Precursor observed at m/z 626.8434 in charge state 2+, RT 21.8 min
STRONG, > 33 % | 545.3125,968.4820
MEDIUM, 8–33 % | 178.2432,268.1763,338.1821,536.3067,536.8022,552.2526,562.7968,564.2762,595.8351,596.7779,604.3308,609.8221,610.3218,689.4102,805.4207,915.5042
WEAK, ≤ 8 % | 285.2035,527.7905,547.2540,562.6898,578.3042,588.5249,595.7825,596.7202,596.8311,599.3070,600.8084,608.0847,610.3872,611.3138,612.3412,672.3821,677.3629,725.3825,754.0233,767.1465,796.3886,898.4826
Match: KRYGALPERY - secure
Modified residues: none
Formula: C57H89N17O15
Theoretical neutral mass: 1251.6724 Da
Precursor error: -0.1 ppm
Bond coverage: 7 of 9
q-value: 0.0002
Protein: ER degradation-enhancing alpha-mannosidase-like protein 1 (EDEM1, Q92611)
Protein positions: 467-476
Protein's organism: Homo sapiens
Residues whose order the peaks leave open: G4-A5, P7-E8
Peak labels: b2-NH3 at 268.1763 | b2 at 285.2035 | y2 at 338.1821 | b9-NH3 2+ at 527.7905 | b9 2+ at 536.3067 | y4-NH3 at 547.2540 | y9 2+ at 562.7968 | y4 at 564.2762 | b6-NH3 at 672.3821 | y5 at 677.3629 | b6 at 689.4102 | y7 at 805.4207 | b8-NH3 at 898.4826 | b8 at 915.5042 | y8 at 968.4820

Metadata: Organism(s): Homo sapiens. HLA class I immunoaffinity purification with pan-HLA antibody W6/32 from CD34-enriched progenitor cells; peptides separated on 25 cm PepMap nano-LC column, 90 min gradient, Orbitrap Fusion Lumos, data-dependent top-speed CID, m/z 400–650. Recorded for this sample: material: CD34-enriched hematopoietic progenitor cells from mobilized blood; clinical group: benign (no hematological malignancy); extract: HLA class I peptides (W6/32 immunoaffinity); method: nano-LC-MS/MS, Orbitrap Fusion Lumos, CID, positive. Undigested sample; no protease applied. Fragmentation type: CID.